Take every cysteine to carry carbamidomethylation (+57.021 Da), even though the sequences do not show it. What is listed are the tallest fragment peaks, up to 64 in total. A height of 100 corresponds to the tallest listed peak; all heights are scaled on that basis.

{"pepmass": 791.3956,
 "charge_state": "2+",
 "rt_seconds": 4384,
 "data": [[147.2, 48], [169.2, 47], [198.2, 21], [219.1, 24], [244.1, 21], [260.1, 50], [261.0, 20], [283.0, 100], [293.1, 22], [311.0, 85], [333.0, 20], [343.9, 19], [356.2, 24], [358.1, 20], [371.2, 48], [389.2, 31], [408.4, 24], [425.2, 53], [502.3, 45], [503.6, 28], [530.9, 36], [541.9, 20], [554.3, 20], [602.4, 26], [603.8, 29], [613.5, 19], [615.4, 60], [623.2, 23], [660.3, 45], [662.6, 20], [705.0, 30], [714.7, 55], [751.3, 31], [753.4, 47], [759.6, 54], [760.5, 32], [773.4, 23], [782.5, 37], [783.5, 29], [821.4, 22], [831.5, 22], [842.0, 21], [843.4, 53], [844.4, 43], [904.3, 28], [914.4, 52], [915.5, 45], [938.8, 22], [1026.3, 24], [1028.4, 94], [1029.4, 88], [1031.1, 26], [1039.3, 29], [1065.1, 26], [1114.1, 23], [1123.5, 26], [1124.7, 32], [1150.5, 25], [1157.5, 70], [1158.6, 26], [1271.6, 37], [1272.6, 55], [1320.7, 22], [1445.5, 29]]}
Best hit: M[+15.9949]YNENAEVLLEIK
Estimated confidence: 99%
Chemical formula: C69H112N16O24S
Precursor error: +0.7 ppm
Cleavages seen: 11 of 12
From protein: ABC transporter, ATP-binding protein (HMPREF0389_00805, D6GQ30)
Protein's organism: Filifactor alocis
Measured neutral mass: 1580.777 Da
Identified fragments:
147.2  y1
260.1  y2
283.0  a2
293.1  b2-H2O
311.0  b2
358.1  y6^2+
389.2  y3
425.2  b3
502.3  y4
554.3  b4
615.4  y5
714.7  y6
782.5  parent-H2O^2+
843.4  y7
914.4  y8
1028.4  y9
1157.5  y10
1158.6  y10 M+1
1271.6  y11

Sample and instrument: Species: Filifactor alocis. Sample details: material: cells; medium: fastidious anaerobe agar; time: 3 days; extract: tryptic digest (PreOmics iST). Protein digestion was performed with trypsin. The mass spectrometer used was Orbitrap Fusion, with HCD as the fragmentation method. Fragment masses are of low resolution, good to about 0.5 m/z.